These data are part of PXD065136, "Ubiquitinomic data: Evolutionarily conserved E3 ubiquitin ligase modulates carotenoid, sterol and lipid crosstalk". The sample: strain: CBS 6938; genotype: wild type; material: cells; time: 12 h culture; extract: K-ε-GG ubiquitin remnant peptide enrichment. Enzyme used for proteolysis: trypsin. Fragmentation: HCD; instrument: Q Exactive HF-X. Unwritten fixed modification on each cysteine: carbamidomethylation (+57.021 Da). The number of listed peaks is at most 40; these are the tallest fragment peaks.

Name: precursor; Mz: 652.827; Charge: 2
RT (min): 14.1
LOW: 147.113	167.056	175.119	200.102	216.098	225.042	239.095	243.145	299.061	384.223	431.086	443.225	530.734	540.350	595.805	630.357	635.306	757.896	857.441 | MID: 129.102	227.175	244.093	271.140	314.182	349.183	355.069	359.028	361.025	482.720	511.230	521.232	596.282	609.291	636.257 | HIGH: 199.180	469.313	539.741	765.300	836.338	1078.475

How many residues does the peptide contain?
The peptide is 11 residues long.

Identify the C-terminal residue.
R = arginine.

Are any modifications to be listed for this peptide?
Yes (a diglycine remnant of ubiquitin on K3).

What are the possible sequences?
* LLK(+114.04)AEDGDSSR: 99%

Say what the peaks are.
y(1) 175.119, a(2) 199.180, b(2) 227.175, int. K(+114.04)A 314.182, y(3) 349.183, int. K(+114.04)AE 443.225, b(3) 469.313, y(5) 521.232, y(9)-H2O²⁺ 530.734, y(9)²⁺ 539.741, b(4) 540.350, y(10)²⁺ 596.282, y(6) 636.257, y(7) 765.300, y(8) 836.338, y(9) 1078.475

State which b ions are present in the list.
b2, b3 and b4.

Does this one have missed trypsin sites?
No missed sites.